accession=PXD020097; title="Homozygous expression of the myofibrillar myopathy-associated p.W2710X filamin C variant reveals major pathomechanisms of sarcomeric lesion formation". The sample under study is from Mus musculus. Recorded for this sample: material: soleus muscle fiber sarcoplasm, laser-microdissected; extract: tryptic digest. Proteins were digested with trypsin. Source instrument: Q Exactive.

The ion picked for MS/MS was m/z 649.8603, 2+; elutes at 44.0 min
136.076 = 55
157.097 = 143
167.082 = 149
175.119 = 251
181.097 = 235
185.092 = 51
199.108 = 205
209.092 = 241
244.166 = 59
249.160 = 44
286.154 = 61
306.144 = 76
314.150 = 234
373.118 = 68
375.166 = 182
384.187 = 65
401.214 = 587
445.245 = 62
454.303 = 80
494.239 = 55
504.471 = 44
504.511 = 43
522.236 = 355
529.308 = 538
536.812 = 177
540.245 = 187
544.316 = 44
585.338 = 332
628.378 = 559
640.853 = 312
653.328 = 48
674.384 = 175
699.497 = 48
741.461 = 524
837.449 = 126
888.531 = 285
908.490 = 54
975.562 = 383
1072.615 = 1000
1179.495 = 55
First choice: EPPSFLVKPER
Probability correct: 99%
Not ruled out: -
Precursor mass error: +2.3 ppm
Explained intensity: 77%
Bonds covered: 9 of 10
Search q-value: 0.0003
Protein match: Titin (Ttn, A2ASS6)
Observed mass: 1297.706 Da
Order not shown by the fragments: P9-E10
Peak labels:
- y_9, 1072.615
- y_3, 401.214
- y_5, 628.378
- y_4, 529.308
- y_6, 741.461
- y_8, 975.562
- y_10++, 585.338
- p-H2O++, 640.853
- y_7, 888.531
- y_1, 175.119
- b_2-H2O, 209.092
- a_2, 199.108
- b_5-H2O, 540.245
- y_9++, 536.812
- internal-PS-H2O, 167.082
- internal-PS-CO, 157.097
- b_3-H2O, 306.144
- y_3-NH3, 384.187
- internal-PSFL, 445.245
- y_2-H2O, 286.154
- internal-PS, 185.092
- b_6-H2O, 653.328
- internal-PSFLV, 544.316